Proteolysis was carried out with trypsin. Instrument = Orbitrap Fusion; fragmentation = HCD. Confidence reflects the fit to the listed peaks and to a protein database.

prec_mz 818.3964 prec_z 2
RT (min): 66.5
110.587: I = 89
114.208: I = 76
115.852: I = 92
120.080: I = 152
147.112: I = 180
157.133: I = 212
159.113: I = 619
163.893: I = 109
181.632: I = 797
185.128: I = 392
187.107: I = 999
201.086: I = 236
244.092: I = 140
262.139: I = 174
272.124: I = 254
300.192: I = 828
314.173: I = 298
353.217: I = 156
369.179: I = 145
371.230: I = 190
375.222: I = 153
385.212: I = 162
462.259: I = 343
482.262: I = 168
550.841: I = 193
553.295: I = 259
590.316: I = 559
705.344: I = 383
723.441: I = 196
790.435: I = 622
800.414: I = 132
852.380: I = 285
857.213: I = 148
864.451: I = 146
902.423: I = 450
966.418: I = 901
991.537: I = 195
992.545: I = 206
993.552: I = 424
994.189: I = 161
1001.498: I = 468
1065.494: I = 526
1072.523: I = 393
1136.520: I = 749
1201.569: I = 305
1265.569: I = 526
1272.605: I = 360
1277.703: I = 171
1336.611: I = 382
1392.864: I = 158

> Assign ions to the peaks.
147.112 (y1 +K) | 262.139 (y2 +D) | 375.222 (y3 +L) | 462.259 (y4 +S) | 590.316 (y6 +GA) | 705.344 (y7 +D) | 852.380 (y8 +M(+15.99)) | 966.418 (y9 +N) | 1065.494 (y10 +V) | 1136.520 (y11 +A) | 1265.569 (y12 +E) | 1336.611 (y13 +A) | 187.107 (b2 +SV) | 300.192 (b3 +L) | 371.230 (b4 +A) | 902.423 (y9-CH4SO) | 1072.523 (y11-CH4SO) | 1201.569 (y12-CH4SO) | 1272.605 (y13-CH4SO) | 353.217 (b4-H2O) | 482.262 (b5-H2O) | 553.295 (b6-H2O) | 159.113 (a2) | 157.133 (internal-LA-CO) | 185.128 (internal-LA) | 201.086 (internal-AE) | 244.092 (internal-DGA) | 272.124 (internal-AEA) | 314.173 (internal-LAE)

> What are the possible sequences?
SVLAEAVNM(+15.99)DGASLDK (almost certain, 99%)